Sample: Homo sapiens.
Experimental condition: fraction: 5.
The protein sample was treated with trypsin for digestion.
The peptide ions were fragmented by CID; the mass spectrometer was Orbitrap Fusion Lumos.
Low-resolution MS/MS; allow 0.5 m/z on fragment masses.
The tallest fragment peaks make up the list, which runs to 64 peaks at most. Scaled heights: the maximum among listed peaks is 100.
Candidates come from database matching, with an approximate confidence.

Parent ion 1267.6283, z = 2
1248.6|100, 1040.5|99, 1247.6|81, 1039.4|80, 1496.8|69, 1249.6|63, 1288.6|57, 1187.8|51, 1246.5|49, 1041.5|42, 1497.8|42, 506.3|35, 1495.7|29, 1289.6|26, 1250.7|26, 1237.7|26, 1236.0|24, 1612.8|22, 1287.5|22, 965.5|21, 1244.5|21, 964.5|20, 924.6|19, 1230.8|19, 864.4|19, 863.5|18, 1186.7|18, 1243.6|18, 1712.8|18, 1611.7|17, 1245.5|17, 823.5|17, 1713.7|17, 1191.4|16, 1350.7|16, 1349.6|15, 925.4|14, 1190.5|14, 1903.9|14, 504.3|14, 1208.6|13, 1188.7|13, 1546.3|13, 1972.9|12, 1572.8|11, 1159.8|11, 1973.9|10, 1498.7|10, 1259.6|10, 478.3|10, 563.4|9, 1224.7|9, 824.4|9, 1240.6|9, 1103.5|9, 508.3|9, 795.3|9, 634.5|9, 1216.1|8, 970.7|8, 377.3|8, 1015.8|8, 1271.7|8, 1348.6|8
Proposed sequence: (+229.16)-FEGPYTDFTPWTTEEQK(+229.16) (prob. 99%)
Modified residues: a TMT 6/10/11-plex tag on the N-terminus and a TMT 6/10/11-plex tag on K17
Molecular formula: C112[13C]8H170N22[15N]2O36
Calculated monoisotopic mass: 2533.2419 Da
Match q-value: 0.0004
Taxon: Homo sapiens
Stretches of unproven order: G3-Y5, T6-D7, P10-W11, T13-E15, Q16-K17
Matched peaks: 504.3 -> y2 | 863.5 -> y5 | 964.5 -> y6 | 1247.6 -> y8 | 1348.6 -> y9 | 1495.7 -> y10 | 377.3 -> b1 | 506.3 -> b2 | 823.5 -> b5 | 1039.4 -> b7 | 1186.7 -> b8 | 1287.5 -> b9 | 478.3 -> a2 | 795.3 -> a5 | 824.4 -> b5 isotope